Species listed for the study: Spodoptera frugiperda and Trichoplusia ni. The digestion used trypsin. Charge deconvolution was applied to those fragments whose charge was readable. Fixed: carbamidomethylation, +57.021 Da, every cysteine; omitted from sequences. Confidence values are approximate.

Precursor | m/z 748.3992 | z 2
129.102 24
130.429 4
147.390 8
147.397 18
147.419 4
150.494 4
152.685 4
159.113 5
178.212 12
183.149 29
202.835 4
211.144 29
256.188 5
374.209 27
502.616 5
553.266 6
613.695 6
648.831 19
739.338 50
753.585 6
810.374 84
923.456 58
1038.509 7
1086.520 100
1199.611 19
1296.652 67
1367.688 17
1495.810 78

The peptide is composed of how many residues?
It has 14 residues.

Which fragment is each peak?
m/z 553.266: y5
m/z 739.338: y7
m/z 810.374: y8
m/z 923.456: y9
m/z 1086.520: y10
m/z 1199.611: y11
m/z 1296.652: y12
m/z 648.831: y12(2+)
m/z 1367.688: y13
m/z 183.149: PL-CO internal
m/z 211.144: PL internal
m/z 374.209: PLY internal

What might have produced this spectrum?
KAPLYIAGESYAGR
Probability correct: 99%
Other contenders: none